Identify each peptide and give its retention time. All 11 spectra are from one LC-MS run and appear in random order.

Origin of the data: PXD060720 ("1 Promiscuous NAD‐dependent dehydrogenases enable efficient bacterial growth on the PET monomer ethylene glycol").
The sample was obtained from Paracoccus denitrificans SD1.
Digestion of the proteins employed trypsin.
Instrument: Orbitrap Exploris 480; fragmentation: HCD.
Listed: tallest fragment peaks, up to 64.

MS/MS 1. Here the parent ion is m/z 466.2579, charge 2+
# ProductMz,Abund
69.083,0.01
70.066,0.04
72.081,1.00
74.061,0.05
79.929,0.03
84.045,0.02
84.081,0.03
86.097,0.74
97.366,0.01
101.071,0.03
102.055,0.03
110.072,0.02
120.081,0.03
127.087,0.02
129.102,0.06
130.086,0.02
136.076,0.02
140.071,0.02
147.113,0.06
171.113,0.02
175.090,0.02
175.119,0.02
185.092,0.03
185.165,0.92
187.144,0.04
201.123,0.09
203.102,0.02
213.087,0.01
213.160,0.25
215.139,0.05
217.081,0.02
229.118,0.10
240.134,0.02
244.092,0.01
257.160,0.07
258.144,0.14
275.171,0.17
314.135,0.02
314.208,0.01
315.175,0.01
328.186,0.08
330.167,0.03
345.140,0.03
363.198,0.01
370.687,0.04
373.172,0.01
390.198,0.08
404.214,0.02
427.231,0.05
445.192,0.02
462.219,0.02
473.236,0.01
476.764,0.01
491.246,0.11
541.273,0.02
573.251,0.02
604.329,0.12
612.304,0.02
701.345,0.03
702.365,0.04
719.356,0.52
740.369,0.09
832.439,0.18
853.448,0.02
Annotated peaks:
147.11 → y1
275.17 → y2
390.20 → y3
491.25 → y4
604.33 → y5
719.36 → y6
832.44 → y7
213.16 → b2
328.19 → b3
129.10 → y1-H2O
130.09 → y1-NH3
257.16 → y2-H2O
258.14 → y2-NH3
373.17 → y3-NH3
473.24 → y4-H2O
701.35 → y6-H2O
185.17 → a2
187.14 → int(LT-CO)
201.12 → int(LD-CO)
215.14 → int(LT)
217.08 → int(TD)
229.12 → int(LD)
244.09 → int(DQ)
330.17 → int(DLT)
345.14 → int(TDQ)
445.19 → int(DLTD)
72.08 → immonium V
74.06 → immonium T
84.05 → immonium Q-NH3
84.08 → immonium K-NH3
86.10 → immonium L/I
101.07 → immonium Q
Call: VLDLTDQK (99%)
tR = 29.1 min

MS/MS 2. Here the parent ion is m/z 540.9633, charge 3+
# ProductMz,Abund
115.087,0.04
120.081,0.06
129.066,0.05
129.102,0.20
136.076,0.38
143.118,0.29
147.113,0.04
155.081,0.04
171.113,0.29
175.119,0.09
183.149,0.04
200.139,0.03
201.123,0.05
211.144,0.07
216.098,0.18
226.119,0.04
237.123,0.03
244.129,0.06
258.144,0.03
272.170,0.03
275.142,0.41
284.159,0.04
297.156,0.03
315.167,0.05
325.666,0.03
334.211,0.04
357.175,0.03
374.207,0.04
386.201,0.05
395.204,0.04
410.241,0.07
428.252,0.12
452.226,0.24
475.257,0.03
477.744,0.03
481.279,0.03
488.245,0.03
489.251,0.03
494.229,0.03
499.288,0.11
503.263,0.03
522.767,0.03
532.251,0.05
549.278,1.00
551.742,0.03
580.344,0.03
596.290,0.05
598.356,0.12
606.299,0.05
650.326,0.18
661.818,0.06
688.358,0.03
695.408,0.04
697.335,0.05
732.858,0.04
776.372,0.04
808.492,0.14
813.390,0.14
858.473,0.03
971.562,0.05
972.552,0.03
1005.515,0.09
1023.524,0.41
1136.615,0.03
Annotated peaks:
175.12 → y1
395.20 → y3
452.23 → y4
549.28 → y5
275.14 → y5++
650.33 → y6
325.67 → y6++
813.39 → y7
1023.52 → y9
1136.62 → y10
171.11 → b2
357.18 → b4
598.36 → b6
695.41 → b7
808.49 → b8
971.56 → b9
532.25 → y5-NH3
1005.52 → y9-H2O
503.26 → y9-H2O++
580.34 → b6-H2O
143.12 → a2
155.08 → int(PG)
183.15 → int(IP-CO)
211.14 → int(IP)
244.13 → int(DK)
315.17 → int(ADK)
374.21 → int(PLY)
386.20 → int(AADK)
428.25 → int(ADKI)
475.26 → int(PLYT)
136.08 → immonium Y
Call: VAADKIPLYTPGYGR (99%)
tR = 49.9 min

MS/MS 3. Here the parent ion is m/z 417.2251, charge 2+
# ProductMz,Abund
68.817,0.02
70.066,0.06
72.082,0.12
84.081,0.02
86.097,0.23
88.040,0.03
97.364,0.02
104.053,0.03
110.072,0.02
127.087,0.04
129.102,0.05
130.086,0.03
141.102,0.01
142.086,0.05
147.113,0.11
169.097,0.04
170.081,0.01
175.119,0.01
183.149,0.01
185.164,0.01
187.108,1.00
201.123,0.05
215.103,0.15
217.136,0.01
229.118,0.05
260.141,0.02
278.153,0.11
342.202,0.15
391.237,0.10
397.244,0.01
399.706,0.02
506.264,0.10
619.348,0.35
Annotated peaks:
147.11 → y1
278.15 → y2
391.24 → y3
506.26 → y4
619.35 → y5
215.10 → b2
129.10 → y1-H2O
130.09 → y1-NH3
260.14 → y2-H2O
88.04 → a1
187.11 → a2
201.12 → int(LD-CO)
229.12 → int(LD)
342.20 → int(LDL)
72.08 → immonium V
84.08 → immonium K-NH3
86.10 → immonium L/I
104.05 → immonium M
Call: DVLDLMK (99%)
tR = 60.9 min

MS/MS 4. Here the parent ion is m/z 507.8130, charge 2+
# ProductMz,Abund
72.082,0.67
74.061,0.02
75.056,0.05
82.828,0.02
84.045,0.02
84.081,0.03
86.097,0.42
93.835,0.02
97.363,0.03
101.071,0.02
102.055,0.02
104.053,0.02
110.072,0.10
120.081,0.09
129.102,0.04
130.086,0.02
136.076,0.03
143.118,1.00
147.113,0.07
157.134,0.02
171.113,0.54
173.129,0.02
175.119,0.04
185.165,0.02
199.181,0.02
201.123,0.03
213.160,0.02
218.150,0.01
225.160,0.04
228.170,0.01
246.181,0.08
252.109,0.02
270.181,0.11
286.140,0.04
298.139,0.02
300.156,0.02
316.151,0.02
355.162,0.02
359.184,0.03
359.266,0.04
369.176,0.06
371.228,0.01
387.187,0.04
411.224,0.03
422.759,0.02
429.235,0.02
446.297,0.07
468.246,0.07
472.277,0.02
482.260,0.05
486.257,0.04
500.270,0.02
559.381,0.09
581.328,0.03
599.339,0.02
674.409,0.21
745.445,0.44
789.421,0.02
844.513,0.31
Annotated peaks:
147.11 → y1
246.18 → y2
359.27 → y3
446.30 → y4
559.38 → y5
674.41 → y6
745.45 → y7
844.51 → y8
422.76 → y8++
171.11 → b2
270.18 → b3
129.10 → y1-H2O
130.09 → y1-NH3
228.17 → y2-H2O
143.12 → a2
173.13 → int(LS-CO)
185.17 → int(IV-CO)
201.12 → int(LS)
213.16 → int(IV)
286.14 → int(VAD)
298.14 → int(DLS-H2O)
300.16 → int(ADL)
316.15 → int(DLS)
387.19 → int(ADLS)
429.24 → int(DLSI)
72.08 → immonium V
84.08 → immonium K-NH3
86.10 → immonium L/I
Call: GIVADLSIVK (99%)
tR = 66.4 min

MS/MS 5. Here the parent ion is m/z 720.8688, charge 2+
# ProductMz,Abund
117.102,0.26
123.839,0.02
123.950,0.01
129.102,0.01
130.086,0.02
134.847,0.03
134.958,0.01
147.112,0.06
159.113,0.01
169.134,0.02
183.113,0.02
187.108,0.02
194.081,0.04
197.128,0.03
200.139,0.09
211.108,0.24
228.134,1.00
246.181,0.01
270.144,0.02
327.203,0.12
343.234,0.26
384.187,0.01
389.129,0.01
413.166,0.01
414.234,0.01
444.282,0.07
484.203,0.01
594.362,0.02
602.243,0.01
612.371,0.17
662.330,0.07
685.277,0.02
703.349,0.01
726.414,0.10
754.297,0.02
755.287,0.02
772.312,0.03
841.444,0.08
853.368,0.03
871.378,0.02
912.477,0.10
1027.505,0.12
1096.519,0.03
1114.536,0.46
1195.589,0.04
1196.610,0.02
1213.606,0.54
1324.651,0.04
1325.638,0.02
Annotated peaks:
147.11 → y1
246.18 → y2
343.23 → y3
444.28 → y4
612.37 → y6
726.41 → y7
841.44 → y8
912.48 → y9
1027.51 → y10
1114.54 → y11
1213.61 → y12
228.13 → b2
327.20 → b3
414.23 → b4
129.10 → y1-H2O
130.09 → y1-NH3
594.36 → y6-H2O
1096.52 → y11-H2O
1195.59 → y12-H2O
662.33 → y13-H2O++
211.11 → b2-NH3
200.14 → a2
159.11 → int(VS-CO)
169.13 → int(PV-CO)
187.11 → int(VS)
197.13 → int(PV)
270.14 → int(PAT)
384.19 → int(NPAT)
389.13 → int(SDAD)
Call: VQVSDADNPATPVK (99%)
tR = 24.4 min

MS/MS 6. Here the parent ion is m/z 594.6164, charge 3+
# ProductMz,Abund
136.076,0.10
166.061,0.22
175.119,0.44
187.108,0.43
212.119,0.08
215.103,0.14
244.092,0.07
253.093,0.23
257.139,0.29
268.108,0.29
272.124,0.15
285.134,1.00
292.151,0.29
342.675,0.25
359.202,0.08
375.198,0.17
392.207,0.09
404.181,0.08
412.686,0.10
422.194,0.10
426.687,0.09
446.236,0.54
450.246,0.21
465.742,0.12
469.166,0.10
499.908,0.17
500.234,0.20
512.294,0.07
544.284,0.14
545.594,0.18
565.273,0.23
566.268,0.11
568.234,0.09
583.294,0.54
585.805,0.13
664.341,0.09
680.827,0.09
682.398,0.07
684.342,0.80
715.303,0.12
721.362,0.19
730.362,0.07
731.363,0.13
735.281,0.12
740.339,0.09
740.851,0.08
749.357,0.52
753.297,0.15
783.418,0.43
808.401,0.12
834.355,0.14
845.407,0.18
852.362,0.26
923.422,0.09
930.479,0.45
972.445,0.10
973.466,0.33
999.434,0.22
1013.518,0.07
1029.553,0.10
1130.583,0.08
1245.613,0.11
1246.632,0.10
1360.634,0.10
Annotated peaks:
175.12 → y1
375.20 → y3
446.24 → y4
583.29 → y5
292.15 → y5++
684.34 → y6
342.68 → y6++
783.42 → y7
392.21 → y7++
930.48 → y8
465.74 → y8++
1029.55 → y9
1245.61 → y11
680.83 → y12++
749.36 → y13++
499.91 → y13+++
545.59 → y14+++
285.13 → b2
422.19 → b3
753.30 → b6
852.36 → b7
426.69 → b7++
999.43 → b8
566.27 → y5-NH3
740.85 → y13-NH3++
404.18 → b3-H2O
735.28 → b6-H2O
834.36 → b7-H2O
257.14 → a2
253.09 → int(HD)
469.17 → int(HDDT)
Call: FHHDDTVFVTHAAER (99%)
Probable second peptide in the scan: DVGANWNASPR [z=2] - b2 215.10, b3 272.12, y3 359.20, y5 544.28, y6 730.36
tR = 28.6 min

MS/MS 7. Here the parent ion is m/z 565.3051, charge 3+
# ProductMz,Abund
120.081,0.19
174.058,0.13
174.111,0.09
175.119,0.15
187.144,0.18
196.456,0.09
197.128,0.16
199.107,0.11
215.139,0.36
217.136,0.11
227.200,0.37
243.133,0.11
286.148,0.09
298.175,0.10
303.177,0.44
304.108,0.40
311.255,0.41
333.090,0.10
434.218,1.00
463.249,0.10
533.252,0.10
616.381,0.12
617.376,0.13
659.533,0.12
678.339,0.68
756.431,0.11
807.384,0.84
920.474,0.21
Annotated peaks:
175.12 → y1
303.18 → y3
434.22 → y4
678.34 → y6
807.38 → y7
920.47 → y8
215.14 → b2
463.25 → b4
286.15 → y3-NH3
197.13 → b2-H2O
298.18 → b3-H2O
756.43 → b7-H2O
187.14 → a2
199.11 → int(PT)
243.13 → int(LE)
120.08 → immonium F
Call: ITTFPTLLELMMAGR (99%)
tR = 116.4 min

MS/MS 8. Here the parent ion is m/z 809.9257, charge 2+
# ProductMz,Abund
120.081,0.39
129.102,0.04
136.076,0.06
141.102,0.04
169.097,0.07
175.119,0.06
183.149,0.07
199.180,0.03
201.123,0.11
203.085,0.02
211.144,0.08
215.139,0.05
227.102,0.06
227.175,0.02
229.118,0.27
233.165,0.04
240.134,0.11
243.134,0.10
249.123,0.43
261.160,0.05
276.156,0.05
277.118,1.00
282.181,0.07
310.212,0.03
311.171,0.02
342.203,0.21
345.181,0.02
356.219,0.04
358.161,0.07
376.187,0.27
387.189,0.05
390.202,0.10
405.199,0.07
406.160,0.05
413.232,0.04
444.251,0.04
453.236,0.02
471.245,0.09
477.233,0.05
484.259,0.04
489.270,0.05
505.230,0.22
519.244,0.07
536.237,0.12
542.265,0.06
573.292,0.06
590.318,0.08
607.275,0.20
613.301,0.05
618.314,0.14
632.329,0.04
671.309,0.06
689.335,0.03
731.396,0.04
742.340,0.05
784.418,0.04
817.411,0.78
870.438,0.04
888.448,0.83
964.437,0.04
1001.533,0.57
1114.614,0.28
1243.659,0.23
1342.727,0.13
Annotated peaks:
276.16 → y2
405.20 → y3
536.24 → y4
607.28 → y5
817.41 → y7
888.45 → y8
1001.53 → y9
1114.61 → y10
1243.66 → y11
1342.73 → y12
277.12 → b2
376.19 → b3
505.23 → b4
618.31 → b5
731.40 → b6
129.10 → y1-H2O
387.19 → y3-H2O
870.44 → y8-H2O
784.42 → b7-H2O
249.12 → a2
477.23 → a4
590.32 → a5
141.10 → int(AP-CO)
169.10 → int(AP)
183.15 → int(PI-CO)
199.18 → int(LI-CO)
201.12 → int(EV-CO)
203.09 → int(AM)
211.14 → int(PI)
215.14 → int(EL-CO)
227.18 → int(LI)
229.12 → int(EV)
243.13 → int(EL)
282.18 → int(IAP)
342.20 → int(VEL)
356.22 → int(ELI)
358.16 → int(EVE)
471.25 → int(EVEL)
542.27 → int(PIAME)
671.31 → int(PIAMEE)
120.08 → immonium F
Call: FEVELIAPIAMEEK (99%)
tR = 93.6 min

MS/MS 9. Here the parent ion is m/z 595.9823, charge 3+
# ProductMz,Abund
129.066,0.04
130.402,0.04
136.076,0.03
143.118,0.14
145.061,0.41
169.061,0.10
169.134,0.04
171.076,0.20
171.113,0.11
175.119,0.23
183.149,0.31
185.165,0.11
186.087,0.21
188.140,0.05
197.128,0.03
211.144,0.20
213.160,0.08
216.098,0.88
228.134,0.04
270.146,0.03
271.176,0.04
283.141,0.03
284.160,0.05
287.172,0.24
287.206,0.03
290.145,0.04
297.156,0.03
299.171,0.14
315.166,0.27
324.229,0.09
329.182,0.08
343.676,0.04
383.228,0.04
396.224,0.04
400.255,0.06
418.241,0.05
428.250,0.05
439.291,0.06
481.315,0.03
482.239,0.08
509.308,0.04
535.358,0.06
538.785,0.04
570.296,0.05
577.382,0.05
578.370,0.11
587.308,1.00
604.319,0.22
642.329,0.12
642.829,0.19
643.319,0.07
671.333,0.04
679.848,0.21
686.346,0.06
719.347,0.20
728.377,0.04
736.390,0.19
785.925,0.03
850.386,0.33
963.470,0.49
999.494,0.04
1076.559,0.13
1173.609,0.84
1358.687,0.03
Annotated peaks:
175.12 → y1
290.15 → y2
418.24 → y3
604.32 → y4
719.35 → y5
850.39 → y6
963.47 → y7
482.24 → y7++
1076.56 → y8
538.79 → y8++
1173.61 → y9
587.31 → y9++
1358.69 → y11
679.85 → y11++
736.39 → y12++
785.93 → y13++
145.06 → b2
216.10 → b3
315.17 → b4
428.25 → b5
642.33 → y10-H2O++
642.83 → y10-NH3++
671.33 → y11-NH3++
297.16 → b4-H2O
287.17 → a4
400.26 → a5
129.07 → int(GA)
143.12 → int(AV-CO)
171.11 → int(AV)
183.15 → int(PI-CO)
185.17 → int(VL-CO)
186.09 → int(GQ)
211.14 → int(PI)
213.16 → int(VL)
228.13 → int(GAV)
283.14 → int(GQP)
299.17 → int(LGQ)
324.23 → int(PIL)
396.22 → int(LGQP)
570.30 → int(PILMD)
Call: SGAVLGQPILMDWKDR (99%)
tR = 74.4 min

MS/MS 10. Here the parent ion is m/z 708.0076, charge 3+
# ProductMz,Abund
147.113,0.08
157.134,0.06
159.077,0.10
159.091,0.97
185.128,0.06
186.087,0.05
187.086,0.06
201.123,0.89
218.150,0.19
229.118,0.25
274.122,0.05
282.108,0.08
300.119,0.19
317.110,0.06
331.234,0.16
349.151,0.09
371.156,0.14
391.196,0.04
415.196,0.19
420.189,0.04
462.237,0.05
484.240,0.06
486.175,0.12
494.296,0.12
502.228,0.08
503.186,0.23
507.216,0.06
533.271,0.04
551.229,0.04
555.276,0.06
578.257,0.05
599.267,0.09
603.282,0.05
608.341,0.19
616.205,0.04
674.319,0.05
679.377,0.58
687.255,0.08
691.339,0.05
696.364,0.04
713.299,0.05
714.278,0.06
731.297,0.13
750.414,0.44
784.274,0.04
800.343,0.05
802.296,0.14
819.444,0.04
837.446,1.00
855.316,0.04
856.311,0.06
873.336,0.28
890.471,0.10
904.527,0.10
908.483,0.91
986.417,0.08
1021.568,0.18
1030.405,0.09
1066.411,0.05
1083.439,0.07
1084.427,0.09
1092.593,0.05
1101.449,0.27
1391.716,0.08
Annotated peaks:
147.11 → y1
218.15 → y2
331.23 → y3
494.30 → y4
608.34 → y5
679.38 → y6
750.41 → y7
837.45 → y8
908.48 → y9
1021.57 → y10
1391.72 → y14
696.36 → y14++
229.12 → b2
415.20 → b3
502.23 → b4
731.30 → b6
1030.41 → b9
1101.45 → b10
890.47 → y9-H2O
714.28 → b6-NH3
1083.44 → b10-H2O
1084.43 → b10-NH3
201.12 → a2
157.13 → int(AL-CO)
159.08 → int(AS)
185.13 → int(AL)
186.09 → int(AN)
282.11 → int(DPS-H2O)
300.12 → int(DPS)
317.11 → int(SND)
349.15 → int(ANY)
371.16 → int(PSDA)
391.20 → int(NYL)
420.19 → int(AANY)
462.24 → int(ANYL)
484.24 → int(PSDAL)
503.19 → int(WSND)
555.28 → int(PSDALA)
159.09 → immonium W
Call: DIWSNDPSDALASAANYLAK (99%)
tR = 95.7 min

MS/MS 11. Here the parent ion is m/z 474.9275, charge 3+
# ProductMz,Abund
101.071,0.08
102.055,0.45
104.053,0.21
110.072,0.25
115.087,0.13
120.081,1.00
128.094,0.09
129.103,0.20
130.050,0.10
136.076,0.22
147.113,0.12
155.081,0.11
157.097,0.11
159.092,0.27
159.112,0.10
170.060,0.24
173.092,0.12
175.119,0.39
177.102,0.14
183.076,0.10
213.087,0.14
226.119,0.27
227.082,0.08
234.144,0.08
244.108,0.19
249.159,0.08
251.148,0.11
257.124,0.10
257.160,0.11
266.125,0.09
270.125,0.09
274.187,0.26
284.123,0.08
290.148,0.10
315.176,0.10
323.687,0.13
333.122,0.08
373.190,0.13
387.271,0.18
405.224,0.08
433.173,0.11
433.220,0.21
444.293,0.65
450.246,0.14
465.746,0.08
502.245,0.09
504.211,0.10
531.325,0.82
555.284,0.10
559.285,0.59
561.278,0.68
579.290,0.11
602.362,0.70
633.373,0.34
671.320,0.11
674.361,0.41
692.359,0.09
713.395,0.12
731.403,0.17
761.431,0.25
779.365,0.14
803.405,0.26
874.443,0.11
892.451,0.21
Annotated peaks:
175.12 → y1
274.19 → y2
387.27 → y3
444.29 → y4
531.33 → y5
602.36 → y6
731.40 → y7
226.12 → b4++
579.29 → b5
290.15 → b5++
892.45 → b8
257.16 → y2-NH3
713.40 → y7-H2O
183.08 → b2-H2O
433.22 → b4-H2O
561.28 → b5-H2O
674.36 → b6-H2O
803.41 → b7-H2O
874.44 → b8-H2O
102.06 → a1
173.09 → a2
251.15 → int(LH)
266.13 → int(HQ)
450.25 → int(ALHQ)
101.07 → immonium Q
110.07 → immonium H
Call: EALHQLEASGLVR (99%)
tR = 45.6 min